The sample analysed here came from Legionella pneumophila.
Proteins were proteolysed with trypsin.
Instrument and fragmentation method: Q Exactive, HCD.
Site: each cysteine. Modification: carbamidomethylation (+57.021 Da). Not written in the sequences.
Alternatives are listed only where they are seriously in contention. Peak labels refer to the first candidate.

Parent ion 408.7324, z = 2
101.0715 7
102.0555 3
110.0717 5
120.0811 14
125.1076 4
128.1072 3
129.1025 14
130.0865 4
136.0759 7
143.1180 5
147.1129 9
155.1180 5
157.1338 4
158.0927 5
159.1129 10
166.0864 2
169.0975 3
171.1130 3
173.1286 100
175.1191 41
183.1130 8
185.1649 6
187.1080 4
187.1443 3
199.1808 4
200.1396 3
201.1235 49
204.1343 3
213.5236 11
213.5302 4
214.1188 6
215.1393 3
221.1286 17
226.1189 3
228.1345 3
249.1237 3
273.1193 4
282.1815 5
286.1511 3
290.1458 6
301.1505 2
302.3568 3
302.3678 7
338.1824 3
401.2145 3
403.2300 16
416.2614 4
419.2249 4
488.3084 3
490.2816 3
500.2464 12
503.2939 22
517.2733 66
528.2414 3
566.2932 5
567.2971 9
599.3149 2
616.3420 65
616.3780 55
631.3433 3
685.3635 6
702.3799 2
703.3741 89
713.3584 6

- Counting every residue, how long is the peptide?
  It has 7 residues.

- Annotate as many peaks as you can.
  175.1191 = y1 +R, 290.1458 = y2 +D, 403.2300 = y3 +I, 517.2733 = y4 +N, 616.3420 = y5 +V, 703.3741 = y6 +S, 201.1235 = b2 +LS, 158.0927 = y1-NH3, 273.1193 = y2-NH3, 500.2464 = y4-NH3, 599.3149 = y5-NH3, 685.3635 = y6-H2O, 183.1130 = b2-H2O, 282.1815 = b3-H2O, 173.1286 = a2, 159.1129 = int(SV-CO), 169.0975 = int(SV-H2O), 187.1080 = int(SV), 200.1396 = int(NI-CO), 214.1188 = int(VN), 228.1345 = int(NI), 301.1505 = int(SVN)

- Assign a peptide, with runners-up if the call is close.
  LSVNIDR
Probability: 99%

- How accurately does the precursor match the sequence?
  Against the calculated m/z of 408.7323, the error is +0.2 ppm.

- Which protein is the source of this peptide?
  Coiled-coil protein (JBK99_15755, A0AAN5Q612), residues 391 to 397; the same sequence is also encoded elsewhere (other genes: 3).

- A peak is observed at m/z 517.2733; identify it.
  m/z: 517.2733 | Ion: y4 | Description: the last 4 residues (NIDR), charge 1+

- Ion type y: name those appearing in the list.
  y1, y2, y3, y4, y5 and y6.